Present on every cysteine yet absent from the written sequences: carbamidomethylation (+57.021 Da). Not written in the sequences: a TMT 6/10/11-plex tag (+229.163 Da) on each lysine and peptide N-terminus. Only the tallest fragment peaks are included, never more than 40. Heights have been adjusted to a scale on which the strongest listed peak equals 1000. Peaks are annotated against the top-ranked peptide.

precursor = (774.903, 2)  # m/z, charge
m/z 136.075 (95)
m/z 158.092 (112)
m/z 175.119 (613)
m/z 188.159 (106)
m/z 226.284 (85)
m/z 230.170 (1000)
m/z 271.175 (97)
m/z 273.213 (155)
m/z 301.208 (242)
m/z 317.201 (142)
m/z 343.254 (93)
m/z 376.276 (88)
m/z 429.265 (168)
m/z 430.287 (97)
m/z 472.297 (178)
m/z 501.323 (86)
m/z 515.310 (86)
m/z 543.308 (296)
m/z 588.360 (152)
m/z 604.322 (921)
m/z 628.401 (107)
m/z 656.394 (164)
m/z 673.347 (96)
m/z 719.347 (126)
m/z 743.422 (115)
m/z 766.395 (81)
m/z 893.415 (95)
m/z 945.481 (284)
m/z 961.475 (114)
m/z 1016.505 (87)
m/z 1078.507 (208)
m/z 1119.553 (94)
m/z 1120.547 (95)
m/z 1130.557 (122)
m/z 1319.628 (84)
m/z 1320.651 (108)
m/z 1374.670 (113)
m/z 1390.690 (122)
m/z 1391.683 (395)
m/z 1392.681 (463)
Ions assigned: 158.092 y1-NH3 | 175.119 y1 | 230.170 tag ion | 271.175 y2-NH3 | 273.213 a1 | 301.208 b1 | 429.265 b2 | 515.310 a3 | 543.308 b3 | 604.322 y5 | 628.401 a4 | 656.394 b4 | 719.347 y6 | 743.422 b5 | 766.395 prec-NH3(2+) | 893.415 y8 | 945.481 b7 | 1016.505 b8 | 1120.547 y10 | 1130.557 b9 | 1374.670 b11
ID: AQNISSN(+0.98)ANMLR
Probability correct: 99%
Mods: deamidation on N7; Monoisotopic mass: 1547.7929 Da; Share of listed intensity explained: 64%; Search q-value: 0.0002; Organism: Homo sapiens; Precursor neutral mass: 1547.791 Da; Residues whose order the peaks leave open: M10-L11

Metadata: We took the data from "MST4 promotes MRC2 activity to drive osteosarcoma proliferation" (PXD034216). The sample under study is from Homo sapiens. Recorded for this sample: strain: SaOS-2; material: osteosarcoma cells; tmt mix: MST4 overexpression and empty vector control, three replicates each. Digestion protease: trypsin. Fragmentation was carried out by HCD, with Orbitrap Fusion as the instrument.